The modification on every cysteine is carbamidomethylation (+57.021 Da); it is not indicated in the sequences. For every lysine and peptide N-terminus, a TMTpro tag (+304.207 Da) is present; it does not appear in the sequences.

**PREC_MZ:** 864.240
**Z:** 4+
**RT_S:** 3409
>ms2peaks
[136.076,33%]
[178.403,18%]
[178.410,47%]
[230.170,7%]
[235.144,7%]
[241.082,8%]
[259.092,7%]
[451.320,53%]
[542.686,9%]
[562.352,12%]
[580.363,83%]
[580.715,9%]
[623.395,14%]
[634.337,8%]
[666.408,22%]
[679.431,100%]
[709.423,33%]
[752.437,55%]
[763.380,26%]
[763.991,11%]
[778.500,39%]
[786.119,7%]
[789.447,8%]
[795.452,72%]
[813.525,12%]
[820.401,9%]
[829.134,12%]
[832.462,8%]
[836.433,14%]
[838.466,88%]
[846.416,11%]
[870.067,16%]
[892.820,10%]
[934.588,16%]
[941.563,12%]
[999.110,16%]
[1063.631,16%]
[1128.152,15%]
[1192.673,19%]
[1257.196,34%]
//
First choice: KKVEEVLEEEEEEYVVEK
Probability: 99%
Close rivals: none
Mods: only the fixed ones
Calculated monoisotopic mass: 3452.9284 Da
Explained intensity: 81%
From protein: Chromobox protein homolog 1 (CBX1, P83916)
Location: 8-25
Taxon: Homo sapiens
Neutral mass: 3452.931 Da
Annotated peaks: 451.320: y1+, 580.363: y2+, 679.431: y3+, 778.500: y4+, 941.563: y5+, 763.991: b5++, 813.525: b6++, 542.686: b6+++, 870.067: b7++, 934.588: b8++, 623.395: b8+++, 999.110: b9++, 666.408: b9+++, 1063.631: b10++, 709.423: b10+++, 1128.152: b11++, 752.437: b11+++, 1192.673: b12++, 795.452: b12+++, 1257.196: b13++, 838.466: b13+++, 892.820: b14+++, 562.352: y2-H2O+, 241.082: internal-EE-H2O, 259.092: internal-EE, 136.076: immonium Y

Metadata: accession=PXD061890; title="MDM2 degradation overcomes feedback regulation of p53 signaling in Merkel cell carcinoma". The sample is from Homo sapiens. The digest was prepared with trypsin. Fragmentation: HCD; instrument: Orbitrap Fusion Lumos.